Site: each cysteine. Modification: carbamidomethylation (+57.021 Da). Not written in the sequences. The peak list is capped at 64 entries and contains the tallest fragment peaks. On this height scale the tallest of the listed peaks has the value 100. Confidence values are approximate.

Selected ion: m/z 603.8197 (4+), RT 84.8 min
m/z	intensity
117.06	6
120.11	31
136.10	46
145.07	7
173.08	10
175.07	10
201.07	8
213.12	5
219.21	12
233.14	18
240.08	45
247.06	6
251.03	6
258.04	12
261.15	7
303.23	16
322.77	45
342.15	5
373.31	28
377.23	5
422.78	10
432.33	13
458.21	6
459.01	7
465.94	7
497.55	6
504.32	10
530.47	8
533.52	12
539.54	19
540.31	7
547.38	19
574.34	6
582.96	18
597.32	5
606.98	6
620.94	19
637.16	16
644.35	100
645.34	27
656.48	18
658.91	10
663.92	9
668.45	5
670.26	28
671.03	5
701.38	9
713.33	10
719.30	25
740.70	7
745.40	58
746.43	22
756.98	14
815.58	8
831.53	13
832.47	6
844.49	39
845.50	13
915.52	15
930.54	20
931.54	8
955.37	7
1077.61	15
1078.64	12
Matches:
* GSLFVTRPTLFDYAVTPDEKR, 0.99
PTMs: none | Formula: C110H170N28O33 | Theoretical neutral mass: 2411.2485 Da | Explained intensity: 61% | Cleavages seen: 12 of 20 | Source protein: Quinone oxidoreductase (N4G62_12930, A0ABU5LSM2) | Location: 256-276 | Residues whose order the peaks leave open: G1-S2, F4-V5, T6-F11, D12-Y13
Fragment assignments:
117.06	6	a2
120.11	31	imm(F)
136.10	46	imm(Y)
145.07	7	b2
173.08	10	?
175.07	10	y1
201.07	8	?
213.12	5	?
219.21	12	?
233.14	18	?
240.08	45	b3-H2O
247.06	6	?
251.03	6	?
258.04	12	b3
261.15	7	?
303.23	16	y2
322.77	45	y5++
342.15	5	?
373.31	28	y6++
377.23	5	a4
422.78	10	y7++
432.33	13	y3
458.21	6	y8++
459.01	7	?
465.94	7	?
497.55	6	?
504.32	10	b5
530.47	8	?
533.52	12	?
539.54	19	?
540.31	7	?
547.38	19	y4
574.34	6	?
582.96	18	?
597.32	5	y10++
606.98	6	?
620.94	19	?
637.16	16	y16+++
644.35	100	y5
645.34	27	y5 isotope
656.48	18	?
658.91	10	b12-H2O++
663.92	9	?
668.45	5	?
670.26	28	?
671.03	5	?
701.38	9	?
713.33	10	?
719.30	25	?
740.70	7	?
745.40	58	y6
746.43	22	y6 isotope
756.98	14	y19+++
815.58	8	?
831.53	13	?
832.47	6	?
844.49	39	y7
845.50	13	y7 isotope
915.52	15	y8
930.54	20	?
931.54	8	?
955.37	7	?
1077.61	15	?
1078.64	12	?

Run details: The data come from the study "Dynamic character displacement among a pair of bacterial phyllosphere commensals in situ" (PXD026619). Species listed for the study: Rhizobium sp. Leaf68 and Sphingomonas sp. Leaf257. The peptides come from proteins digested with trypsin. The peptide ions were fragmented by HCD; the mass spectrometer was Orbitrap Fusion. Fragment tolerance: 0.5 m/z.